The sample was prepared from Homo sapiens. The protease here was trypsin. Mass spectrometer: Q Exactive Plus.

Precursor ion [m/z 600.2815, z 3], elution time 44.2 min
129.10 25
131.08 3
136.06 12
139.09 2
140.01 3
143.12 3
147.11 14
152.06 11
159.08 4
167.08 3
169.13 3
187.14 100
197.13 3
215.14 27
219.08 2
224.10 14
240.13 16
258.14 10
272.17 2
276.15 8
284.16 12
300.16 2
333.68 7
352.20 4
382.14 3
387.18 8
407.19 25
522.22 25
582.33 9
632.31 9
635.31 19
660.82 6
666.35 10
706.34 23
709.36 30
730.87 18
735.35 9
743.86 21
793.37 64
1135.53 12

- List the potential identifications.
  TLS(ph)PGKENVSALDMEK
P(correct): 99%
Other possibilities: -

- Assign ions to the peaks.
  - a2, 187.14
- y7, 793.37
- y13^2, 709.36
- b2, 215.14
- y4, 522.22
- y3, 407.19
- y1-H2O, 129.10
- y6, 706.34
- y14-H3PO4^2, 743.86
- y5, 635.31
- y1, 147.11
- y10, 1135.53
- b3-H3PO4, 284.16
- y2-H2O, 258.14
- y11^2, 632.31
- SALD internal, 387.18
- y2, 276.15
- y12^2, 660.82
- SA internal, 159.08
- SA-CO internal, 131.08
- b3, 382.14
- b2-H2O, 197.13
- ALD internal, 300.16

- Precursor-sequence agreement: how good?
  The m/z should be 600.2813 in theory, so the error is +0.4 ppm.